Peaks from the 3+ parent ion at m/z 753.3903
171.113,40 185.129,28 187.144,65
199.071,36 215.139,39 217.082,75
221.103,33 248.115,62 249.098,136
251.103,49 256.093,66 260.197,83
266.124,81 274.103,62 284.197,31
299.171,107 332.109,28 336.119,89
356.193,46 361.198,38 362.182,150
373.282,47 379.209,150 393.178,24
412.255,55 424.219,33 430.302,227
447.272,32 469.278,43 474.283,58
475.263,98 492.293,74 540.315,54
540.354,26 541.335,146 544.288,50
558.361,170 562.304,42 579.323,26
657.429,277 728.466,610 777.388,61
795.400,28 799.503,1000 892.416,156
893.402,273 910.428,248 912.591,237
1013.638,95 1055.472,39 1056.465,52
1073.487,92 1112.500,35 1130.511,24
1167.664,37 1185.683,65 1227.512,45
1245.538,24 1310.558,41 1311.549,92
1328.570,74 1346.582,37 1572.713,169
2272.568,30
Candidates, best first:
* QHLLSSEDYGDTLAAVQGLLK (confidence 99%)
Elemental formula: C99H160N26O34
Matched intensity: 89%
From protein: Spectrin alpha chain (A0A5K4F8H0)
Location: 1837-1857
Taxon: Schistosoma mansoni
Neutral mass: 2257.149 Da
Fragment assignments:
- y8, 799.503
- y7, 728.466
- y6, 657.429
- b8-NH3, 893.402
- b8, 910.428
- y9, 912.591
- y4, 430.302
- y5, 558.361
- b8-H2O, 892.416
- b3-NH3, 362.182
- b3, 379.209
- y5-NH3, 541.335
- b2-NH3, 249.098
- AVQ internal, 299.171
- b4-NH3, 475.263
- y10, 1013.638
- b9, 1073.487
- DYG internal, 336.119
- y2, 260.197
- b2, 266.124
- SE internal, 217.082
- b12-H2O, 1328.570
- b4, 492.293
- GDT-H2O internal, 256.093
- y12, 1185.683
- y3^2, 187.144
- b2-H2O, 248.115
- GDT internal, 274.103
- b7-H2O, 777.388
- b4-H2O, 474.283
- QGLL internal, 412.255
- b9-NH3, 1056.465
- y3, 373.282
- AVQG internal, 356.193
- b5-NH3, 562.304
- AV internal, 171.113
- TL internal, 215.139
- b9-H2O, 1055.472
- b3-H2O, 361.198
- y12-H2O, 1167.664
- b12, 1346.582
- SE-H2O internal, 199.071
- b10-H2O, 1112.500
- GLL internal, 284.197
- b7, 795.400
- LA internal, 185.129
- SED internal, 332.109
- b5, 579.323
- b11, 1245.538
- b10, 1130.511

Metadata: The sample originates from Schistosoma mansoni. Proteolytic enzyme: trypsin.